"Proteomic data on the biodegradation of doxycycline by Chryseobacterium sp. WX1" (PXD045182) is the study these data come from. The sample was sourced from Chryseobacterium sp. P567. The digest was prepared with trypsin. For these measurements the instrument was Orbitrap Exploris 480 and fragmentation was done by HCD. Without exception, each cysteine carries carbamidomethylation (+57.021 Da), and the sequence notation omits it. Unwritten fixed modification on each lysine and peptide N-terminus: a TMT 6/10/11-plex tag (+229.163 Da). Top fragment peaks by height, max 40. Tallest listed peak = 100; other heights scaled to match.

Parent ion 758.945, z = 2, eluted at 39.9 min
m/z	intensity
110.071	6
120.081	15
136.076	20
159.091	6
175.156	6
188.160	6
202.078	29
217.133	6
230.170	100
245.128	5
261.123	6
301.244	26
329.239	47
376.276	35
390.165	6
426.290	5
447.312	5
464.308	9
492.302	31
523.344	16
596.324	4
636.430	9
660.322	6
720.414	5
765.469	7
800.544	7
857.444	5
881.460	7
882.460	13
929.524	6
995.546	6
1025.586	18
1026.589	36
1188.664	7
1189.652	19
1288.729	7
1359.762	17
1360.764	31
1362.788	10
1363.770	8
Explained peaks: [(376.276, "y1+ +K"), (523.344, "y2+ +F"), (636.430, "y3+ +I"), (765.469, "y4+ +Q(+0.98)"), (1025.586, "y6+ +PY"), (329.239, "b1+ +V"), (492.302, "b2+ +Y"), (881.460, "b5+ +PYQ(+0.98)"), (301.244, "a1+"), (464.308, "a2+"), (261.123, "int. YP"), (390.165, "int. PYQ(+0.98)"), (120.081, "imm. F"), (136.076, "imm. Y"), (230.170, "whole tag")]
Leading candidate: VYPYQ(+0.98)IFK
Reliability: 0.99
Could also be: -
Molecular formula: C70[13C]8H115N11[15N]2O17 | Calculated mass: 1515.8743 Da | Explained intensity: 58% | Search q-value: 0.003